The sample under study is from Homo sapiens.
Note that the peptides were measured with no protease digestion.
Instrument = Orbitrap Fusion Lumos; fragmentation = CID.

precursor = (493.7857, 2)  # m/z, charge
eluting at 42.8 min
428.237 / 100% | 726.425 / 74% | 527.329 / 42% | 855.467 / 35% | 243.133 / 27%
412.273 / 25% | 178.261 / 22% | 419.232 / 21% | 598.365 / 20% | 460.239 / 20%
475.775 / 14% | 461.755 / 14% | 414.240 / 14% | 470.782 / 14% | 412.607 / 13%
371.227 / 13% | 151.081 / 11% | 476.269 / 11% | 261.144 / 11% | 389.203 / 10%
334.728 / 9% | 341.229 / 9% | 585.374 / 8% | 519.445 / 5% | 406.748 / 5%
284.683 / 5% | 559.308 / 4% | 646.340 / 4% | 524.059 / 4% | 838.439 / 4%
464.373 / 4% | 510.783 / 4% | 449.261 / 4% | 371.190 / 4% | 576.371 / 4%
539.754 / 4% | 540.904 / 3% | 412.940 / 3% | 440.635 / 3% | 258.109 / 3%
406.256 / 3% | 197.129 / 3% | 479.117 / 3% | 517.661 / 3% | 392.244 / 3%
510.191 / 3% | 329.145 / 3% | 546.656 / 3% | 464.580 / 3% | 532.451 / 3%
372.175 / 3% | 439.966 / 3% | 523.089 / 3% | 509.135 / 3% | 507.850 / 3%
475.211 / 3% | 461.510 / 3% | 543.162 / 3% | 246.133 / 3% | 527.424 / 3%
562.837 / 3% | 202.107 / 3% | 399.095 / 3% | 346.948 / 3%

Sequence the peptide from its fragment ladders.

The precursor m/z of 493.7857 at charge 2+ translates to a neutral mass of 985.557 Da.

Here is the y series, read from the C-terminus and starting from water plus a proton (19.018):
y2 261.144: +242.126 = maybe E + L/I, or K + N; order not shown
y3 389.203: +128.059 = Q
y4 460.239: +71.036 = A
y5 559.308: +99.069 = V
y6 646.340: +87.032 = S
Delta mass, final y ion to intact peptide (MH+): 340.22 = an unassigned stretch

b series read N-terminus first; origin at a proton (1.007):
b(n) 341.229: +340.222 = an unassigned stretch
b(n) 527.329: +186.100 = maybe S + V; order not shown
b(n) 598.365: +71.036 = A
b(n) 726.425: +128.060 = Q
b(n) 855.467: +129.042 = E
From the last b ion up to MH+ less water: 113.09 = L/I

The steps fix (340.222 Da)SVAQEL, where a mass stands for residues that they leave open. L = Leu or Ile.

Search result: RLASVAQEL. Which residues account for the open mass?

340.222 Da is RLA, whose residues add up to 340.222.
Peptide mass: 985.556 Da (calculated).

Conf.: 99%
Marked peaks: y2-H2O 243.133, int QE 258.109, y2 261.144, int AQE 329.145, b3 341.229, y3-H2O 371.190, int LASV 371.227, y3-NH3 372.175, y3 389.203, b8-H2O++ 419.232, b8++ 428.237, y4 460.239, b5 527.329, y5 559.308, b6 598.365, y6 646.340, b7 726.425, b8-NH3 838.439, b8 855.467